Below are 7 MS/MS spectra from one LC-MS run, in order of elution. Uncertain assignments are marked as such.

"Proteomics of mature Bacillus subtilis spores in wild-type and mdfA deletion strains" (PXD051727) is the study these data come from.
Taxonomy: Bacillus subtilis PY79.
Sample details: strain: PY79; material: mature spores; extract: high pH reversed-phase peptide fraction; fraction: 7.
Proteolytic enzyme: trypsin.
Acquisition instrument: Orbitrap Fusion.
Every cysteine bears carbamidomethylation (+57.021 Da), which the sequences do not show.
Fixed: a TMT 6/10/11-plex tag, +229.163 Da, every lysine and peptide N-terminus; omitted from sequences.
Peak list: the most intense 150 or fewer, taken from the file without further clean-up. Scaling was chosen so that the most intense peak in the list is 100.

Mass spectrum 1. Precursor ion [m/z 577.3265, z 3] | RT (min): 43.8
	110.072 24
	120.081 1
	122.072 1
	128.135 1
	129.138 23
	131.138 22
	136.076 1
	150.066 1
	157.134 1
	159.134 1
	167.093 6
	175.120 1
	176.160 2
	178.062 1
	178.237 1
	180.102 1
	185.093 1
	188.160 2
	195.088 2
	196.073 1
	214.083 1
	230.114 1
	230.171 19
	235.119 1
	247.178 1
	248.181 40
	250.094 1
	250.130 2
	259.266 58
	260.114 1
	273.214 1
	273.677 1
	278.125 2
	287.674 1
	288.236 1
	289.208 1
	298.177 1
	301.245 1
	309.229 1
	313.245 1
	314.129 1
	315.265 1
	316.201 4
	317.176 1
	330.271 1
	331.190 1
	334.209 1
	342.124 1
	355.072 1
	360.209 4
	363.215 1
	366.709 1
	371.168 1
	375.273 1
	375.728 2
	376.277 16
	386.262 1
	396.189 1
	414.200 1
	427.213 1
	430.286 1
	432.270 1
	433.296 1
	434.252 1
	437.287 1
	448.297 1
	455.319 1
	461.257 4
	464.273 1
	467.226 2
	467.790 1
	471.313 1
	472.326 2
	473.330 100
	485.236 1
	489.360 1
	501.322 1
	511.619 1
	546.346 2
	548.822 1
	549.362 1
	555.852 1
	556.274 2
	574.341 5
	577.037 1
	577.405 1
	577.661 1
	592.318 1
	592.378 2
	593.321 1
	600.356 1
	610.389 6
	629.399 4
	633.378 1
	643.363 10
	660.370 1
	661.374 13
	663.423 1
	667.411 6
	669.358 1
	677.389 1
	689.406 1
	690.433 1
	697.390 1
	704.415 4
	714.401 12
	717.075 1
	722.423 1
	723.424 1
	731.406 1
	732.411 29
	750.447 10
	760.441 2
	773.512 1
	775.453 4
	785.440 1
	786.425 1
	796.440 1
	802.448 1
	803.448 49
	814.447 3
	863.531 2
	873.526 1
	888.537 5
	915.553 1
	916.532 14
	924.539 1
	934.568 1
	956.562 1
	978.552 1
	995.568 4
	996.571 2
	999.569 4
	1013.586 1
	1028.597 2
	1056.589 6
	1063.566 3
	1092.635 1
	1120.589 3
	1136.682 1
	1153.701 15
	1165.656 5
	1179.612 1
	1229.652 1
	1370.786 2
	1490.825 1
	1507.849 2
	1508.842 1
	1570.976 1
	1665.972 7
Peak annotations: nothing assigned
Leading candidate: no confident match
Measured neutral mass: 1728.958 Da

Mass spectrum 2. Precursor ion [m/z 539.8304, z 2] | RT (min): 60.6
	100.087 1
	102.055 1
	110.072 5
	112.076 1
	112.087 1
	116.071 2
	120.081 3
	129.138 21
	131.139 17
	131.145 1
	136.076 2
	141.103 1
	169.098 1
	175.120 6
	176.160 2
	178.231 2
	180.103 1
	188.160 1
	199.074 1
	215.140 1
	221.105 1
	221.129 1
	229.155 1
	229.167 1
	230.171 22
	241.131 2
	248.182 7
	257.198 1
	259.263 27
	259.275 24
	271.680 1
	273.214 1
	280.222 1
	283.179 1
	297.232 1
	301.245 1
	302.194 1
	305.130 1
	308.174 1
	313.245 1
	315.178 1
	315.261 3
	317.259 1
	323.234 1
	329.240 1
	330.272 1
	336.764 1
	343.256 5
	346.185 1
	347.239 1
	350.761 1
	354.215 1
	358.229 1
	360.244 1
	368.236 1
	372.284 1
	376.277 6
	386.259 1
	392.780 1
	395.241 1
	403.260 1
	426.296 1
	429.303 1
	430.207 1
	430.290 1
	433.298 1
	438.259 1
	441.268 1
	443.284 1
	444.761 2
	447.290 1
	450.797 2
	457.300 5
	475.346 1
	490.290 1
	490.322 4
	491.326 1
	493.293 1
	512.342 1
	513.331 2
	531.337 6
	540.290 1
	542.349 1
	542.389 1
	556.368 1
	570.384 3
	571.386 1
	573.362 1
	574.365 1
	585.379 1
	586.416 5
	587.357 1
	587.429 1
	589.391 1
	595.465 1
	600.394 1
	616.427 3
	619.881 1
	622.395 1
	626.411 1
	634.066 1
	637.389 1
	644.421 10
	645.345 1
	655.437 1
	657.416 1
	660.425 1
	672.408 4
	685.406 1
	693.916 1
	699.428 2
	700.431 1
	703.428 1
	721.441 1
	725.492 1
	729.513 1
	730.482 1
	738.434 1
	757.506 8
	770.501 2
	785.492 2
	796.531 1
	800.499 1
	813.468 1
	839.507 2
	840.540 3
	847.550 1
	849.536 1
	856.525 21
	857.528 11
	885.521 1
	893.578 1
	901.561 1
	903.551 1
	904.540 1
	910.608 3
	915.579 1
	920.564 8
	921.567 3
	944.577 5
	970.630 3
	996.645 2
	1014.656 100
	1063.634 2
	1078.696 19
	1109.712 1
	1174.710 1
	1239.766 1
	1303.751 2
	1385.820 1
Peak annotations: 175.120: y1 +R, 343.256: b1 +L, 430.290: b2 +S, 531.337: b3 +T, 644.421: b4 +L, 757.506: b5 +L, 904.540: b6 +M(+15.99), 305.130: y2-NH3, 585.379: y5-CH4SO, 672.408: y6-CH4SO, 513.331: b3-H2O, 626.411: b4-H2O, 840.540: b6-CH4SO, 315.261: a1, 616.427: a4, 729.513: a5, 112.087: imm. R-NH3, 230.171: intact tag, 129.138: reporter, 131.139: reporter, 131.145: reporter
Leading candidate: LSTLLM(+15.99)R
How sure: fairly high
Formula: C44[13C]4H88N11[15N]O13S
Theoretical neutral mass: 1077.6419 Da
Share of listed intensity explained: 25%
Measured neutral mass: 1077.646 Da

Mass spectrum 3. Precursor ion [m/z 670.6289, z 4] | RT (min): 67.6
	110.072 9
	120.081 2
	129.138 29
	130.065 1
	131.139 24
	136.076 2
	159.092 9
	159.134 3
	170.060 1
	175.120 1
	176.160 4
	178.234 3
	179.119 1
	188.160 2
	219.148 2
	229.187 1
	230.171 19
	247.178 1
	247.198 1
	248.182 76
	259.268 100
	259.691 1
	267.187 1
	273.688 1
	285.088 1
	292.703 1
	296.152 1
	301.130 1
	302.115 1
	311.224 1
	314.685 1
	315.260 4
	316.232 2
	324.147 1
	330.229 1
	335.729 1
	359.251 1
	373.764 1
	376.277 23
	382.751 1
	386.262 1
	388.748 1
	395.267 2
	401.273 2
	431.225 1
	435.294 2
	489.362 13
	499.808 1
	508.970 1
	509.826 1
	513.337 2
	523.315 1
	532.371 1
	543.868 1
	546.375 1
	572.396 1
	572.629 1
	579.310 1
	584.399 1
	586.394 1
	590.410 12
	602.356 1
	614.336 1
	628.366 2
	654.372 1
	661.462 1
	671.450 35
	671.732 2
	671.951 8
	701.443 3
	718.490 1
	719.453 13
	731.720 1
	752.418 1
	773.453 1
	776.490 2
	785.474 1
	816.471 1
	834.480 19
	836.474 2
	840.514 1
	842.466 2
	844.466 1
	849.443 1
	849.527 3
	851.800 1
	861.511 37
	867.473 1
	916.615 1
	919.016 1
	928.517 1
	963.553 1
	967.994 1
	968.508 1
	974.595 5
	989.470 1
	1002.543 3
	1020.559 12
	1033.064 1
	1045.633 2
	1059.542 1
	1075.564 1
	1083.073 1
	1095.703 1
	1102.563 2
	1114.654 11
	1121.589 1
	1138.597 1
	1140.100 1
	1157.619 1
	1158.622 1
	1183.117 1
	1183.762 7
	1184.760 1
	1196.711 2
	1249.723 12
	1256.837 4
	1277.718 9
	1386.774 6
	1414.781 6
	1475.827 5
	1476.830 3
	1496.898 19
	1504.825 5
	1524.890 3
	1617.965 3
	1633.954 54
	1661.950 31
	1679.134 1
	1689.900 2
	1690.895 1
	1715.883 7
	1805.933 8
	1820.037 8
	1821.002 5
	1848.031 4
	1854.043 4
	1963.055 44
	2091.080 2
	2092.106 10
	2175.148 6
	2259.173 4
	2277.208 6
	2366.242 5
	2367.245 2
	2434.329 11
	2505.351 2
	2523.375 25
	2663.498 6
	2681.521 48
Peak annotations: nothing assigned
Leading candidate: no reliable match
Measured neutral mass: 2678.486 Da

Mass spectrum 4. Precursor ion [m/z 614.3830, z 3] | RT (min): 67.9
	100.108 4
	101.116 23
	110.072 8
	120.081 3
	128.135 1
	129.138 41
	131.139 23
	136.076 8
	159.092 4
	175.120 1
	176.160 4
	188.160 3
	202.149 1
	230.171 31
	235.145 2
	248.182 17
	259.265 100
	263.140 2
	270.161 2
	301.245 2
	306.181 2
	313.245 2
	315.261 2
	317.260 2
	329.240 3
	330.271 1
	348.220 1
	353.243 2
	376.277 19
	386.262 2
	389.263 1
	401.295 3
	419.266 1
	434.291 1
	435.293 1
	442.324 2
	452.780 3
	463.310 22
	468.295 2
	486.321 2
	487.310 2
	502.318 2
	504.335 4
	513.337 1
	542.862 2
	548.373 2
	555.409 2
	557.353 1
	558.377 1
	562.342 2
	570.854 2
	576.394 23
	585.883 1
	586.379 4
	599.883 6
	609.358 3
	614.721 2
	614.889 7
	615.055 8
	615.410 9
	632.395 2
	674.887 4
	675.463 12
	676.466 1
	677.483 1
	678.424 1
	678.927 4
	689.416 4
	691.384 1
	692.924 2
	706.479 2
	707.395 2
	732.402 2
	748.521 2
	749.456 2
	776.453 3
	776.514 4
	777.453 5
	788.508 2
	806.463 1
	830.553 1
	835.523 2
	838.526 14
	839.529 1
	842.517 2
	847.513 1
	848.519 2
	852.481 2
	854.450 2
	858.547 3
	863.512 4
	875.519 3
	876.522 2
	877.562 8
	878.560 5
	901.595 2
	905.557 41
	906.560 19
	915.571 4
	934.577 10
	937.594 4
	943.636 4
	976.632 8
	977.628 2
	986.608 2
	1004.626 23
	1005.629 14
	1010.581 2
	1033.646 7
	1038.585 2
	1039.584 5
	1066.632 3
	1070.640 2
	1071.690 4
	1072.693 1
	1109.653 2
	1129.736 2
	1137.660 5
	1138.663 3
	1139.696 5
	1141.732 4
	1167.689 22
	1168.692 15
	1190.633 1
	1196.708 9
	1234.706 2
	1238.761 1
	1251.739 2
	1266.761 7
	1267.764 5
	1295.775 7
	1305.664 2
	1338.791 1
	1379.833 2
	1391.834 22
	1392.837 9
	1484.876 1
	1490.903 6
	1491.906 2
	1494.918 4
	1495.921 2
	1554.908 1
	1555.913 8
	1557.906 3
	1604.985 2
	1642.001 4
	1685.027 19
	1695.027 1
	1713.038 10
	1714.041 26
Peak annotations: nothing assigned
Leading candidate: no confident match
Measured neutral mass: 1840.127 Da

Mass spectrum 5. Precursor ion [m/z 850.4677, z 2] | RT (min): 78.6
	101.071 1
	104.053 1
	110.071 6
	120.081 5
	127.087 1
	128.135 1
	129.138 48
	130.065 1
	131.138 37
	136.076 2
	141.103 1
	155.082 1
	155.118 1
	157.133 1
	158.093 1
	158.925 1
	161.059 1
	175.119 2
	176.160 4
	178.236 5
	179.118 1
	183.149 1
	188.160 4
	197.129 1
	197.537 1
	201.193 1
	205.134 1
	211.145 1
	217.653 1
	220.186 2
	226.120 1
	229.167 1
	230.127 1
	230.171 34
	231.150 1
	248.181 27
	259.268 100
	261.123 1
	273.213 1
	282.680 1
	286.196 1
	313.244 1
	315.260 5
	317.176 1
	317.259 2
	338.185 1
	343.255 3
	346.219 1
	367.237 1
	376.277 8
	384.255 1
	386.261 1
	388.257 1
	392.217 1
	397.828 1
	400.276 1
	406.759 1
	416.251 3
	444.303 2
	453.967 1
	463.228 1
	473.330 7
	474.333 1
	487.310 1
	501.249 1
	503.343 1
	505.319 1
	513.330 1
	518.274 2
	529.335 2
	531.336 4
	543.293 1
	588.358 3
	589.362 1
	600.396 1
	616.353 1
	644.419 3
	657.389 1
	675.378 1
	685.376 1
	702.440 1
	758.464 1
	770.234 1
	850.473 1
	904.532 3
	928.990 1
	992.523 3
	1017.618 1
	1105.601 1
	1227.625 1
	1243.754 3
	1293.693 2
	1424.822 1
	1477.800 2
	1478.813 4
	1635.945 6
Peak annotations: 175.119: y1 +R, 338.185: y2 +Y, 343.255: b1 +L, 444.303: b2 +T, 531.336: b3 +S, 644.419: b4 +L, 904.532: b6 +PY, 1017.618: b7 +L, 158.093: y1-NH3, 518.274: y4-CH4SO, 992.523: y8-CH4SO, 1105.601: y9-CH4SO, 1293.693: y11-CH4SO, 513.330: b3-H2O, 315.260: a1, 503.343: a3, 850.473: precursor++, 104.053: imm. M, 136.076: imm. Y, 230.171: intact tag, 128.135: reporter, 129.138: reporter, 131.138: reporter
Leading candidate: LTSLPYLTPM(+15.99)YR
How sure: fairly high
Formula: C76[13C]4H127N16[15N]O21S
Theoretical neutral mass: 1698.9218 Da
Share of listed intensity explained: 40%
Measured neutral mass: 1698.921 Da

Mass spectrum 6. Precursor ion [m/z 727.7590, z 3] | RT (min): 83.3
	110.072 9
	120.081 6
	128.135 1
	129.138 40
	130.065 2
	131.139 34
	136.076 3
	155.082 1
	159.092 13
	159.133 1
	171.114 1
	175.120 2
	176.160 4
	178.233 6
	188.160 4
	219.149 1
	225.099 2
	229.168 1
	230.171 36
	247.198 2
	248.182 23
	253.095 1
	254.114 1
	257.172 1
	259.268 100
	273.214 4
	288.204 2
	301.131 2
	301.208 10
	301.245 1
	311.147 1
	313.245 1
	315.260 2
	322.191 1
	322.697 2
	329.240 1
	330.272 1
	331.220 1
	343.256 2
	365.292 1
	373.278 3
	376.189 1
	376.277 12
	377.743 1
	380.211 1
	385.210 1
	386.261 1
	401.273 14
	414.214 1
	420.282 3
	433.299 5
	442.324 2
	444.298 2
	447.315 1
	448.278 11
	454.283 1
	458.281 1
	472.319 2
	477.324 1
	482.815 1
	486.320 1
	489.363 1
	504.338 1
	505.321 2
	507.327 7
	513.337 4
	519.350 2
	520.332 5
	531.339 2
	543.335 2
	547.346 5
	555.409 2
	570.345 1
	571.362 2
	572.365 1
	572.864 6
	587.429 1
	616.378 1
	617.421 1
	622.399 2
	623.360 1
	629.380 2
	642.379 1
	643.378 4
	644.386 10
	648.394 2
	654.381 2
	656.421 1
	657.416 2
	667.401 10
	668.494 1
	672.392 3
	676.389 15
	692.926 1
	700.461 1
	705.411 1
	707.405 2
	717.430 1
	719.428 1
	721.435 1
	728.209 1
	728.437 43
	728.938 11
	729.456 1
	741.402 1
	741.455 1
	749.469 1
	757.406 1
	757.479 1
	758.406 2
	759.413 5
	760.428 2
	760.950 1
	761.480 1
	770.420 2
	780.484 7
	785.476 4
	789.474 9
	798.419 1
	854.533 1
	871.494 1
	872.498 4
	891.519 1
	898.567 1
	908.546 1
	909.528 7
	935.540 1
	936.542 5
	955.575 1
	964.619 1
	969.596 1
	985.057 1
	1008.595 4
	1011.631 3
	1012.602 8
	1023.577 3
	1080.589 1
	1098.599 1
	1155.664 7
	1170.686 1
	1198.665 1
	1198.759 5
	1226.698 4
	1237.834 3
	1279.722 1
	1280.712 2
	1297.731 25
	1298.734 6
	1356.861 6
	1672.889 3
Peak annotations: nothing assigned
Leading candidate: unidentified
Measured neutral mass: 2180.255 Da

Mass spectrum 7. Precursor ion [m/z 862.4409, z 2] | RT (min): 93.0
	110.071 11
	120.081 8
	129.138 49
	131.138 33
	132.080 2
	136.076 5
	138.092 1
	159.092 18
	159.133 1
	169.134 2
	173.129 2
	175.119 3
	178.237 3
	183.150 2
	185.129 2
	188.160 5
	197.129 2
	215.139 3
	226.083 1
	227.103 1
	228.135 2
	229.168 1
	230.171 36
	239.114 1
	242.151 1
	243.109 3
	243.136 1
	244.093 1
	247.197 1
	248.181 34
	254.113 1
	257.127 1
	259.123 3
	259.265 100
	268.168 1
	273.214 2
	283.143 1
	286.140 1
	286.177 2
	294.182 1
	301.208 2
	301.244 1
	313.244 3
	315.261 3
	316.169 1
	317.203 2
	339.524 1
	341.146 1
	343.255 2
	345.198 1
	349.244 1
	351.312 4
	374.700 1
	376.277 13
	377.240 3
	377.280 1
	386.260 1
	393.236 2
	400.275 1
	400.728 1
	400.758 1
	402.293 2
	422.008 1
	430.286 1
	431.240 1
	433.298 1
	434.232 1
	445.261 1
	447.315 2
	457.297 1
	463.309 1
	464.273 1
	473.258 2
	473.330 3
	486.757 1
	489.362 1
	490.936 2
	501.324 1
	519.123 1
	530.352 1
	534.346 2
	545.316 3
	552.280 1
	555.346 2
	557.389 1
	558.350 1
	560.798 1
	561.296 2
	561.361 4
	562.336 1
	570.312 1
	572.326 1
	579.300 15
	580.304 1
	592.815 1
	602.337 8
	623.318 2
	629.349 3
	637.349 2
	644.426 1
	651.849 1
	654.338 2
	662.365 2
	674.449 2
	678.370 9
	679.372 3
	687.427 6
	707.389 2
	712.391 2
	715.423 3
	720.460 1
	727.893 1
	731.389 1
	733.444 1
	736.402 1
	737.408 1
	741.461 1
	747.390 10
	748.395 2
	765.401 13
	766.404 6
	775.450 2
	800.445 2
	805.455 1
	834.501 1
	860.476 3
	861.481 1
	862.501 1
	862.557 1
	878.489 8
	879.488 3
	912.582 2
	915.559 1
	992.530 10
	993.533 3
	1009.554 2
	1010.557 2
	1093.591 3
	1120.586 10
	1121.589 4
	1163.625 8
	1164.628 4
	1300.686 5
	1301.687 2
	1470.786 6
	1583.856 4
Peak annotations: nothing assigned
Leading candidate: unidentified
Measured neutral mass: 1722.867 Da